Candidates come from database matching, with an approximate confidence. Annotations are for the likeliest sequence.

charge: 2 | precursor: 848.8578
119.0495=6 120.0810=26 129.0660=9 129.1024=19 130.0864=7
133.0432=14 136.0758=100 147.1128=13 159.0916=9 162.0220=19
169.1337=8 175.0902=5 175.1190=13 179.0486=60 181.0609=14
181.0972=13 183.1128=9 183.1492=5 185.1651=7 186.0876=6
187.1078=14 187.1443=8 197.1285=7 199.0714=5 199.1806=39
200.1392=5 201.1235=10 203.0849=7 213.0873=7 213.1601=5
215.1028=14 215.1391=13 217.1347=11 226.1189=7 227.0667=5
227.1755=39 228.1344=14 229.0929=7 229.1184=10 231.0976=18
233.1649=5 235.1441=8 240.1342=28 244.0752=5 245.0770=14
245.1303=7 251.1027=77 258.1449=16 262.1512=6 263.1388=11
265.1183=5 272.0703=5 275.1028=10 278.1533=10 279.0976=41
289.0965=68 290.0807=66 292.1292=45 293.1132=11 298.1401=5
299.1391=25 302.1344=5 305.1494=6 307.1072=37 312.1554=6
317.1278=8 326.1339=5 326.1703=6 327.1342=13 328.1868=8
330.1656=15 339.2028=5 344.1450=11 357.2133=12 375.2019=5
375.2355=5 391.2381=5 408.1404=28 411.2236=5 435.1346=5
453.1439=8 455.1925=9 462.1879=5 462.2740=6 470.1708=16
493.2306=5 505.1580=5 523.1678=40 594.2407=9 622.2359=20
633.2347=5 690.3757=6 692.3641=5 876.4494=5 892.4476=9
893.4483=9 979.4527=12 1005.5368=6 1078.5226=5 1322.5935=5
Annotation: y1 = 179.0486, y2 = 307.1072, y3 = 470.1708, y4 = 633.2347, b2 = 279.0976, b3 = 408.1404, b4 = 523.1678, b5 = 622.2359, y2-H2O = 289.0965, y2-NH3 = 290.0807, y3-NH3 = 453.1439, b4-H2O = 505.1580, a2 = 251.1027, a5 = 594.2407, TEV-H2O internal = 312.1554, EDV-H2O internal = 326.1339, DVI internal = 328.1868, TEV internal = 330.1656, EDV internal = 344.1450, YYQ internal = 455.1925, TEVY internal = 493.2306, imm C(cam) = 133.0432, imm Y = 136.0758
Candidate: DYEDVITEVYYQC[+57.0215]
How sure: almost certain, 99%
Modifications: carbamidomethylation on C13
Calculated mass: 1695.6974 Da
Error: +2.1 ppm
Explained intensity: 45%
Measured neutral mass: 1695.701 Da
Cleavage: one end was not made by the enzyme

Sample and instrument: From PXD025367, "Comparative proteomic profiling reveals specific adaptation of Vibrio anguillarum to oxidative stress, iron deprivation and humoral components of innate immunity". The study examines how the fish pathogen Vibrio anguillarum adapts its proteome to conditions mimicking vibriosis: growth phase, oxidative stress, iron limitation and exposure to salmon serum (complement). Cell pellets and secretomes were profiled by label-free proteomics. Recorded for this sample: organism: Vibrio anguillarum. The sample was digested using trypsin. The spectra come from Q Exactive, and fragmentation was by HCD.